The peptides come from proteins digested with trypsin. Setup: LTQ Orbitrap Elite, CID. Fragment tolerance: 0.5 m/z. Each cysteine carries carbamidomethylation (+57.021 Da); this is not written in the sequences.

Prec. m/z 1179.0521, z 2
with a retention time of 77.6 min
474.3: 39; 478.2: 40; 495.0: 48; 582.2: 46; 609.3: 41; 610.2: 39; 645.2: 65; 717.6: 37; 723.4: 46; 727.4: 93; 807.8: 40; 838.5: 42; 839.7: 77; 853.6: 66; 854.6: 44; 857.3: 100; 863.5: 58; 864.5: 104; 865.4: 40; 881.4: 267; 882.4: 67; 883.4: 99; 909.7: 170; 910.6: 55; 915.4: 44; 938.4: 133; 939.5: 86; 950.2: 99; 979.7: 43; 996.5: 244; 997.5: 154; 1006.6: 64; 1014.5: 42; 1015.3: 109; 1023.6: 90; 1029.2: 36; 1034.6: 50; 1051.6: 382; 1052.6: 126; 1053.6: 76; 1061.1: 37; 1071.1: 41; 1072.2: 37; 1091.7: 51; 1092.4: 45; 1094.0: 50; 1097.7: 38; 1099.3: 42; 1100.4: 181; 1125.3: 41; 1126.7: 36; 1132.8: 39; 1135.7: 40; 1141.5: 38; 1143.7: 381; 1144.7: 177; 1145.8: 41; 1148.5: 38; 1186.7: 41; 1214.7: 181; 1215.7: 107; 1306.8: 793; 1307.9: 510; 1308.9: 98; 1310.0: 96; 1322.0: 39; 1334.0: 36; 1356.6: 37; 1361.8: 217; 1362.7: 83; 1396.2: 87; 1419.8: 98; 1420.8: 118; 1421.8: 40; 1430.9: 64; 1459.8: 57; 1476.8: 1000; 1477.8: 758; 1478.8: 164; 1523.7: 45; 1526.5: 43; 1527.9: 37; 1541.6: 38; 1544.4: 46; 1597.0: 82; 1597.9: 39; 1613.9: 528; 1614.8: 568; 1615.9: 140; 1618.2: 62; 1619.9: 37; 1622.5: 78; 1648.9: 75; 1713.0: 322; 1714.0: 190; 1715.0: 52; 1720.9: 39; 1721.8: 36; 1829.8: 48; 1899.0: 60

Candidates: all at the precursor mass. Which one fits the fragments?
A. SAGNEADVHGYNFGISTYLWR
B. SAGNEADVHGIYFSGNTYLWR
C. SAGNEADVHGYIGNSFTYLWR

Candidate B. For the b and y ions, the match counts are 21 for A, 26 for B and 21 for C.

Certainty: 99%
Peaks accounted for: 474.3 -> y3, 727.4 -> b8-17, 853.6 -> a9, 857.3 -> y14^2, 863.5 -> b9-18, 864.5 -> b9-17, 865.4 -> b9-17+i, 881.4 -> b9, 882.4 -> b9+i, 909.7 -> y7, 910.6 -> y7+i, 938.4 -> b10, 939.5 -> b10+i, 950.2 -> y16^2, 979.7 -> y8-17, 996.5 -> y8, 997.5 -> y8+i, 1023.6 -> a11, 1034.6 -> b11-17, 1051.6 -> b11, 1052.6 -> b11+i, 1100.4 -> y19^2, 1135.7 -> y20^2, 1143.7 -> y9, 1144.7 -> y9+i, 1214.7 -> b12, 1215.7 -> b12+i, 1306.8 -> y10, 1307.9 -> y10+i, 1361.8 -> b13, 1362.7 -> b13+i, 1419.8 -> y11, 1420.8 -> a14, 1459.8 -> y12-17, 1476.8 -> y12, 1477.8 -> y12+i, 1597.0 -> y13-17, 1597.9 -> y13-17+i, 1613.9 -> y13, 1614.8 -> y13+i, 1619.9 -> b16, 1713.0 -> y14, 1714.0 -> y14+i, 1720.9 -> b17, 1721.8 -> b17+i, 1899.0 -> y16